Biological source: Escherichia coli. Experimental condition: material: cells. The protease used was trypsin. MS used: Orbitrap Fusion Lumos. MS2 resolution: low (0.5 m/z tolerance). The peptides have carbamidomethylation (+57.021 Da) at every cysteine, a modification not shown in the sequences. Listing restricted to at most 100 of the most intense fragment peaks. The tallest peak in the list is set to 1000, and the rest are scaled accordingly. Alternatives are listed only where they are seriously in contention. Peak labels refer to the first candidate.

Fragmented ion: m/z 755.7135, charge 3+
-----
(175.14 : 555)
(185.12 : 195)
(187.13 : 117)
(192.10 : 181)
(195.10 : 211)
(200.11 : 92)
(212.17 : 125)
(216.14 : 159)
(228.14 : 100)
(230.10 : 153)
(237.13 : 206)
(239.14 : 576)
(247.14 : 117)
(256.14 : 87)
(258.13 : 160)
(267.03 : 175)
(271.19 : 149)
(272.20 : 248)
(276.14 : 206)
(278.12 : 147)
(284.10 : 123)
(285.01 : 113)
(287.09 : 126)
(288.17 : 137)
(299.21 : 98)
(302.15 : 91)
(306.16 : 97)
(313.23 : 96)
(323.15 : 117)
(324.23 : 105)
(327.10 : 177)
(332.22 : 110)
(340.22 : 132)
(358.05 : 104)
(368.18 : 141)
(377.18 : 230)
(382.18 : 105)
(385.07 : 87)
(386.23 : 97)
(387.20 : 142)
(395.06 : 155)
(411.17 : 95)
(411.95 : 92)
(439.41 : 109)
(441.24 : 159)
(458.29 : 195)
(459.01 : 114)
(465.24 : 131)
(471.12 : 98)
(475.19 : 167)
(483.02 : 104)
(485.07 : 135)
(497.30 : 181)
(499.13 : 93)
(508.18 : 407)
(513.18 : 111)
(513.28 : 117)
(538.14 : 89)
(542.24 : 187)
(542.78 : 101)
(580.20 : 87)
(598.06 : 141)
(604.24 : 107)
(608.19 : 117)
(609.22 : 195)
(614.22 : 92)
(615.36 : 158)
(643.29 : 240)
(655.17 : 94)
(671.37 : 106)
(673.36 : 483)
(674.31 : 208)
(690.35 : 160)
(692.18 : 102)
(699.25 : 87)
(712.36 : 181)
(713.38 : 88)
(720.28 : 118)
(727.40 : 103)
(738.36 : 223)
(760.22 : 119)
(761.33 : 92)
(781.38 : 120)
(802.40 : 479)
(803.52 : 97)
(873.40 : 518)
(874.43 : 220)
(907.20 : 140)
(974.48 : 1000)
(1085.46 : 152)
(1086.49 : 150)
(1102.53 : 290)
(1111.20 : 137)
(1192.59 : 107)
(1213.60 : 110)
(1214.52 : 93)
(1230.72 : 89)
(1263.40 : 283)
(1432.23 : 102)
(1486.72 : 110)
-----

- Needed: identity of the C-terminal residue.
  Arginine, written R.

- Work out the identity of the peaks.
  175.14 y_1 +R | 288.17 y_2 +I | 387.20 y_3 +V | 458.29 y_4 +A | 673.36 y_6 +SQ | 802.40 y_7 +E | 873.40 y_8 +A | 974.48 y_9 +T | 1102.53 y_10 +Q | 760.22 b_6 | 441.24 y_4-NH3 | 614.22 b_5-H2O | 237.13 a_2 | 475.19 a_4 | 604.24 a_5 | 674.31 y_6 iso1 | 803.52 y_7 iso1 | 874.43 y_8 iso1

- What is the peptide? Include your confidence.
  YTTHEQFKQQTAESQAVIR (0.99)

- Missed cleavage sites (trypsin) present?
  After K8; 1 in total.